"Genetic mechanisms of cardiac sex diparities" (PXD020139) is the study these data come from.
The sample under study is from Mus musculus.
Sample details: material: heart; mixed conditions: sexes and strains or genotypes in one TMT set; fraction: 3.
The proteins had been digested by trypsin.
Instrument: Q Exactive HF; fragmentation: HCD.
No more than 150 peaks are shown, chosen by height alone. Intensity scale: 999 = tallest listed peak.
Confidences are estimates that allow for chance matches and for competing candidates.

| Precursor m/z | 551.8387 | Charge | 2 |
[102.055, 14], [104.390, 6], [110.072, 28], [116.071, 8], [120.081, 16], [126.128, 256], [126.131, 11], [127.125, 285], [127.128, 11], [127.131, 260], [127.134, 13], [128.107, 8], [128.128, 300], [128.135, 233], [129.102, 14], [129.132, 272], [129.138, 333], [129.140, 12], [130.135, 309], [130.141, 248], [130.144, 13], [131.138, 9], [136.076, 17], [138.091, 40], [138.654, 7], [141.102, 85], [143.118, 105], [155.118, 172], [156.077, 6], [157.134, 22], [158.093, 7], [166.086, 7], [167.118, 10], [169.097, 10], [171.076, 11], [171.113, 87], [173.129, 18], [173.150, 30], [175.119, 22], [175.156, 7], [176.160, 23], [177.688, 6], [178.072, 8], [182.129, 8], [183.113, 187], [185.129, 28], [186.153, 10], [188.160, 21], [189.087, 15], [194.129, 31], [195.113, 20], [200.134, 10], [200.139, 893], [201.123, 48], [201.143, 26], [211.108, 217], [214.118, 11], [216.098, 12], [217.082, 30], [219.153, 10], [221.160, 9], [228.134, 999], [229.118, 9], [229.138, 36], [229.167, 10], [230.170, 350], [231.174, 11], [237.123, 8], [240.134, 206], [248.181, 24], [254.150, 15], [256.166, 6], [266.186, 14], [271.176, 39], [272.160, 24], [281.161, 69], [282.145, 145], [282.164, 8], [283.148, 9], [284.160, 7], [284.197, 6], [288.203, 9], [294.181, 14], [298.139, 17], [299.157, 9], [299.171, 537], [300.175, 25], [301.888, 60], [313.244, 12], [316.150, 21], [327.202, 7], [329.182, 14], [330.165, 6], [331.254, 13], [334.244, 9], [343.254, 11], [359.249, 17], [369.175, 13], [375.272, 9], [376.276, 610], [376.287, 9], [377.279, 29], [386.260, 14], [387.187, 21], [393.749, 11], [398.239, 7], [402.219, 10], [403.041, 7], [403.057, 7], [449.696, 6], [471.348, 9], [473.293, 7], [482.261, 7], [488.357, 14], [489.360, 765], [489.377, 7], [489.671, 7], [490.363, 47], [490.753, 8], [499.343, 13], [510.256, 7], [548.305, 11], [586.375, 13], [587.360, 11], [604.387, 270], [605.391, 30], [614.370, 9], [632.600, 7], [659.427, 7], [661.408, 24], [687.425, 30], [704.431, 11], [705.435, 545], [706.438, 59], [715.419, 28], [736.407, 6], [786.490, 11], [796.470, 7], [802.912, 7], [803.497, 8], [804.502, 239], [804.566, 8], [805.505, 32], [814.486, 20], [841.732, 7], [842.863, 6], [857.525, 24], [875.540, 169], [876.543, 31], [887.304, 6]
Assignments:
376.28 → y1 +K[+229.1629]
489.36 → y2 +I
604.39 → y3 +D
705.44 → y4 +T
804.50 → y5 +V
875.54 → y6 +A
228.13 → b2 +NL
299.17 → b3 +A
398.24 → b4 +V
359.25 → y1-NH3
471.35 → y2-H2O
586.38 → y3-H2O
587.36 → y3-NH3
687.43 → y4-H2O
786.49 → y5-H2O
393.75 → y5-H2O²⁺
857.53 → y6-H2O
211.11 → b2-NH3
281.16 → b3-H2O
282.15 → b3-NH3
482.26 → b5-NH3
200.14 → a2
271.18 → a3
143.12 → int(AV-CO)
157.13 → int(LA-CO)
171.11 → int(AV)
173.13 → int(VT-CO)
183.11 → int(VT-H2O)
185.13 → int(LA)
189.09 → int(TD-CO)
201.12 → int(VT)
217.08 → int(TD)
229.12 → int(DI)
254.15 → int(AVT-H2O)
272.16 → int(AVT)
284.20 → int(LAV)
298.14 → int(VTD-H2O)
316.15 → int(VTD)
330.17 → int(TDI)
387.19 → int(AVTD)
230.17 → cleaved tag
126.13 → reporter ion
126.13 → reporter ion
127.13 → reporter ion
127.13 → reporter ion
127.13 → reporter ion
127.13 → reporter ion
128.13 → reporter ion
128.14 → reporter ion
129.13 → reporter ion
129.14 → reporter ion
129.14 → reporter ion
130.14 → reporter ion
130.14 → reporter ion
130.14 → reporter ion
131.14 → reporter ion
201.14 → a2 isotope
229.14 → b2 isotope
231.17 → cleaved tag isotope
282.16 → b3-H2O isotope
283.15 → b3-NH3 isotope
300.18 → b3 isotope
377.28 → y1 isotope
490.36 → y2 isotope
605.39 → y3 isotope
706.44 → y4 isotope
805.51 → y5 isotope
876.54 → y6 isotope
Best hit: NLAVTDIK[+229.1629] [secure, 99%]
Modifications: a TMT 6/10/11-plex tag on K8 | Molecular formula: C46[13C]4H88N11[15N]O15 | Bond coverage: 6 of 7 | Organism: Mus musculus